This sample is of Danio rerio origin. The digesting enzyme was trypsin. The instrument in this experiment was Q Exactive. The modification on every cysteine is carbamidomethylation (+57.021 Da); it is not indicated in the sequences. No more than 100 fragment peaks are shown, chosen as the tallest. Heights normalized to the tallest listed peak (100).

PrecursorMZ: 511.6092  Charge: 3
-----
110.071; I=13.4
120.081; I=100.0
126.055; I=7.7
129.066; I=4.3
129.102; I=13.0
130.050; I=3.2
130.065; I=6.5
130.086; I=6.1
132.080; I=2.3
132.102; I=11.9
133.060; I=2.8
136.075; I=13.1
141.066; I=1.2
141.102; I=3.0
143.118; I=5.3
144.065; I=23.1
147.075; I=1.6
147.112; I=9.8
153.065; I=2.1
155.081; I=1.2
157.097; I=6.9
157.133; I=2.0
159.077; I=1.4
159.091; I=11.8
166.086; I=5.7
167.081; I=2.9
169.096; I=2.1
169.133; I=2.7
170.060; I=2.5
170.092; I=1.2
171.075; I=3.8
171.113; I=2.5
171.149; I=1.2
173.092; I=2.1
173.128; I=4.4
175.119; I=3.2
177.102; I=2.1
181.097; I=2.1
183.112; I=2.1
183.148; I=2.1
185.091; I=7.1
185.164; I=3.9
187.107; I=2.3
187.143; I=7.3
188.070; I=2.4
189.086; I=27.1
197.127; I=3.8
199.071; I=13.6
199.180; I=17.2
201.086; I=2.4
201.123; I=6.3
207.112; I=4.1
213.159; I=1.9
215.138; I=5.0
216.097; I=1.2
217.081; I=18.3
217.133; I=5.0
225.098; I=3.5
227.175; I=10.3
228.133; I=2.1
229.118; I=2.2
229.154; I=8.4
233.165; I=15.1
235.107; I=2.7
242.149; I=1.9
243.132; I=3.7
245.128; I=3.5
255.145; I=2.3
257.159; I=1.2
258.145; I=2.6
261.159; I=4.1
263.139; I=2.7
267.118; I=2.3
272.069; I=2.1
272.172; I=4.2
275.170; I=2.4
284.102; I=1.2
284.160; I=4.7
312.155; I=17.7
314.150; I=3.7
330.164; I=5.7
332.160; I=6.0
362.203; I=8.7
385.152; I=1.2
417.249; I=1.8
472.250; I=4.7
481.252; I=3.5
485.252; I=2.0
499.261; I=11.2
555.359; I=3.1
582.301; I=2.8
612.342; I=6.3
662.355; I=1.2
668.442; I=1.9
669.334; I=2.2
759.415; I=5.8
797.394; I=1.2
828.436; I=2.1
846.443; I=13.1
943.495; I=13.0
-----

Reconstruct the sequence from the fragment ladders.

With a charge of 3+, the precursor at m/z 511.6092 amounts to 1531.806 Da as a neutral molecule.

With water plus a proton (19.018) as the starting point, the y ladder from the C-terminus reads:
y1 147.112: +128.094 = K
y2 275.170: +128.058 = Q
y3 362.203: +87.033 = S
y4 499.261: +137.058 = H
y5 612.342: +113.081 = L/I
y6 759.415: +147.073 = F
y7 846.443: +87.028 = S
y8 943.495: +97.052 = P
From the final y ion to the whole peptide (MH+): 589.32 = unidentified residues

b fragments, read from the N-terminus, starting with one proton (1.007):
b2 217.081: +216.074 = perhaps D + T, or E + S (order unknown)
b3 330.164: +113.083 = L/I

Given the precursor mass, the b ion at 330.164 and the y ion at 943.495 break bonds that are 260.16 apart: perhaps F + L/I (order unknown)

Putting the steps together: [216.074 Da]L[260.16 Da]PSFLHSQK. This is not a full sequence. L = Leu or Ile.

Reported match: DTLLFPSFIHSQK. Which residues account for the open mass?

Gap 216.074 -> DT (216.075)
Gap 260.16 -> LF (260.152)
The peptide's calculated mass is 1531.803 Da.

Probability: 0.99
Explained peaks: 147.112 y1 | 275.170 y2 | 362.203 y3 | 499.261 y4 | 612.342 y5 | 759.415 y6 | 846.443 y7 | 943.495 y8 | 472.250 y8++ | 217.081 b2 | 330.164 b3 | 129.102 y1-H2O | 130.086 y1-NH3 | 257.159 y2-H2O | 258.145 y2-NH3 | 173.092 y3-NH3++ | 481.252 y4-H2O | 828.436 y7-H2O | 199.071 b2-H2O | 312.155 b3-H2O | 189.086 a2 | 157.097 internal PS-CO | 167.081 internal PS-H2O | 185.091 internal PS | 187.143 internal TL-CO | 197.127 internal TL-H2O | 199.180 internal LL-CO | 207.112 internal SF-CO | 215.138 internal TL | 216.097 internal SQ | 217.133 internal FP-CO | 225.098 internal HS | 227.175 internal LL | 233.165 internal LF-CO | 235.107 internal SF | 245.128 internal FP | 261.159 internal LF | 314.150 internal FPS-H2O | 332.160 internal FPS | 485.252 internal SFIH | 582.301 internal PSFIH | 669.334 internal PSFIHS | 110.071 imm(H) | 120.081 imm(F)